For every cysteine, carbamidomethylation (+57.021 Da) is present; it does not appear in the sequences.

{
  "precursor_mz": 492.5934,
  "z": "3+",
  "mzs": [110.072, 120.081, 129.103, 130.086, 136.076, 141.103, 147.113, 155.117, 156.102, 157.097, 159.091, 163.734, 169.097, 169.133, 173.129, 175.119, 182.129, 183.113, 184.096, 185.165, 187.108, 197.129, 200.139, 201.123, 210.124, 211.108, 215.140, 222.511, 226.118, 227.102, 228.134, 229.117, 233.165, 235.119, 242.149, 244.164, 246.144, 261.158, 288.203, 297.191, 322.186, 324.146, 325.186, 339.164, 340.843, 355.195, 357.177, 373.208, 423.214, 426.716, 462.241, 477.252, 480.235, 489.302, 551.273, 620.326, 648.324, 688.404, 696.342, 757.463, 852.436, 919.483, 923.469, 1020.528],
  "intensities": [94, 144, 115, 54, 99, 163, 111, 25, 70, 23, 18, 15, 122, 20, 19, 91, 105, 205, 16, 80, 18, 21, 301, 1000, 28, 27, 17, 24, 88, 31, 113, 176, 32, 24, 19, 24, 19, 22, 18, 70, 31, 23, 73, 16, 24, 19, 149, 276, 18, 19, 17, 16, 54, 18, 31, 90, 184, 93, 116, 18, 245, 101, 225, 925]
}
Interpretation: DIQVPAGVWHPEK
Probability correct: 0.99
Modified residues: none; Elemental formula: C68H102N18O19; Calculated monoisotopic mass: 1474.7569 Da; Error: +1.0 ppm; Matched intensity: 76%; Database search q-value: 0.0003; From protein: Methyltransferase (SMACR_03857, A0A8S9A429)
Marked peaks: a2 at 201.123, y9 at 1020.528, internal QV-CO at 200.139, y3 at 373.208, y7 at 852.436, y8 at 923.469, internal PAGVWH at 648.324, b2 at 229.117, internal PA-CO at 141.103, b3 at 357.177, internal PA at 169.097, y5 at 696.342, y1-H2O at 129.103, internal QV at 228.134, y1 at 147.113, immonium H at 110.072, internal PAG at 226.118, internal QVP at 325.186, y1-NH3 at 130.086, internal GVWH at 480.235, internal PE at 227.102, b2-H2O at 211.108, internal HP at 235.119, internal GV at 157.097, internal WH at 324.146, internal VP at 197.129, internal VP-CO at 169.133, y3-H2O at 355.195, internal IQ at 242.149, y7++ at 426.716, internal VWH at 423.214, immonium W at 159.091, y3++ at 187.108, y8++ at 462.241, b3-H2O at 339.164

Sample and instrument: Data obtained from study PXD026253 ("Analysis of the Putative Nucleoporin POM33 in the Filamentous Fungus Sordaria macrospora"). The sample was sourced from Sordaria macrospora. The sample: material: mycelium; medium: biomalt maize medium (BMM), liquid; time: 3 days growth; extract: anti-TagRFP-T pulldown, in-gel tryptic digest. The peptides come from proteins digested with trypsin. Instrument of acquisition: Q Exactive HF. Charge deconvolution was applied to those fragments whose charge was readable.